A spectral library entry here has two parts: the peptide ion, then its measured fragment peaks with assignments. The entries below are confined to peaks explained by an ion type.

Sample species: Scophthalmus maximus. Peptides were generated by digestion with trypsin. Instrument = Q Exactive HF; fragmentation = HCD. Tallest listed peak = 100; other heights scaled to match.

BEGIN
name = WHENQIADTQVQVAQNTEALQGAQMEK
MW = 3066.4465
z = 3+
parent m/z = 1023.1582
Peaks
* 663.313 / 100.0 "y6"
* 1518.726 / 76.5 "y14"
* 1319.627 / 71.7 "y12"
* 1205.577 / 66.6 "y11"
* 1322.614 / 65.0 "b11"
* 975.492 / 63.8 "y9"
* 791.370 / 63.1 "y7"
* 808.373 / 58.2 "b6"
* 904.455 / 56.9 "y8"
* 1223.546 / 54.9 "b10"
* 1104.533 / 50.3 "y10"
* 775.372 / 47.7 "b13^2"
* 994.436 / 44.8 "b8"
* 1447.690 / 43.5 "y13"
* 1549.737 / 39.6 "b13"
* 879.412 / 39.4 "b7"
* 612.277 / 39.3 "b10^2"
* 661.809 / 36.6 "b11^2"
* 1450.679 / 36.5 "b12"
* 725.841 / 35.5 "b12^2"
* 228.135 / 32.5 "internal-QV"
* 407.196 / 31.1 "y3"
* 535.253 / 30.6 "y4"
* 774.347 / 27.3 "y7-17"
* 1095.488 / 25.3 "b9"
* 1430.665 / 24.9 "y13-17"
* 695.288 / 24.1 "b5"
* 1501.693 / 23.4 "y14-17"
* 1620.779 / 23.4 "b14"
* 1617.792 / 21.4 "y15"
* 548.246 / 20.9 "b9^2"
* 603.271 / 20.7 "b10-18^2"
* 717.329 / 19.7 "b12-17^2"
* 606.294 / 18.8 "y5"
* 147.113 / 17.5 "y1"
* 324.146 / 16.6 "b2"
* 653.300 / 16.4 "b11-17^2"
* 1302.611 / 14.8 "y12-17"
* 766.859 / 12.9 "b13-17^2"
* 299.170 / 12.9 "internal-QVA"
* 230.113 / 12.6 "internal-TQ"
* 276.153 / 12.6 "y2"
* 539.236 / 12.5 "b9-18^2"
* 1745.859 / 12.3 "y16"
* 200.139 / 12.2 "internal-QV-28"
* 751.352 / 11.9 "y14-17^2"
* 327.130 / 11.7 "internal-DTQ-18"
* 200.103 / 11.4 "internal-AQ"
* 345.139 / 11.4 "internal-DTQ"
* 724.354 / 10.8 "y13^2"
* 766.364 / 10.6 "b13-18^2"
* 652.808 / 10.5 "b11-18^2"
* 258.145 / 10.2 "y2-18"
* 243.109 / 10.1 "internal-NQ"
* 416.178 / 9.9 "internal-ADTQ"
END
Estimated probability: 98%

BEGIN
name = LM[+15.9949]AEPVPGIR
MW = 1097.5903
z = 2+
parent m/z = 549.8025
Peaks
* 638.398 / 100.0 "y6"
* 838.477 / 78.0 "y8"
* 261.126 / 26.9 "b2"
* 175.119 / 19.5 "y1"
* 442.278 / 19.4 "y4"
* 332.164 / 18.0 "b3"
* 767.443 / 14.0 "y7"
* 197.129 / 12.3 "b2-64"
* 517.805 / 11.2 "prec-64^2"
* 348.123 / 7.9 "internal-M[+15.9949]AE"
* 397.209 / 5.6 "b4-64"
* 461.205 / 5.5 "b4"
* 268.167 / 3.8 "b3-64"
END
Estimated probability: 99%

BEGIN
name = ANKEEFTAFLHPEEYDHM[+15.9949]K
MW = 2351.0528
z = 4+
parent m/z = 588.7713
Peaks
* 120.081 / 100.0 "imm F"
* 1064.436 / 51.4 "y8"
* 110.071 / 50.0 "imm H"
* 766.846 / 46.0 "y12^2"
* 731.326 / 34.2 "y11^2"
* 129.102 / 28.9 "y1-18"
* 572.267 / 28.6 "b5"
* 601.250 / 27.1 "y9^2"
* 817.368 / 25.3 "y13^2"
* 1000.437 / 24.5 "y8-64"
* 532.722 / 21.5 "y8^2"
* 398.217 / 19.8 "internal-FLH"
* 734.842 / 18.0 "y12-64^2"
* 719.336 / 16.6 "b6"
* 251.151 / 13.9 "internal-LH"
* 431.204 / 13.3 "y3"
* 584.519 / 13.2 "prec-17^4"
* 469.254 / 12.5 "internal-AFLH"
* 785.369 / 11.6 "y13-64^2"
* 569.252 / 11.5 "y9-64^2"
* 294.147 / 11.2 "y2"
* 136.075 / 11.1 "imm Y"
* 186.087 / 9.6 "b2"
* 699.326 / 8.7 "y11-64^2"
* 145.096 / 8.5 "internal-TA-28"
* 808.368 / 8.4 "y13-18^2"
* 702.315 / 7.8 "b6-17"
* 173.091 / 7.4 "internal-TA"
* 475.196 / 7.3 "y7-18^2"
* 592.241 / 7.2 "y9-18^2"
* 1046.419 / 7.1 "y8-18"
* 443.224 / 7.0 "b4"
* 808.857 / 6.6 "y13-17^2"
* 425.210 / 6.6 "b4-18"
* 147.112 / 6.4 "y1"
* 701.324 / 6.1 "b6-18"
* 501.227 / 5.9 "internal-NKEE"
* 757.835 / 5.8 "y12-18^2"
* 169.060 / 5.6 "b2-17"
* 802.366 / 5.6 "b7-18"
END
Estimated probability: 99%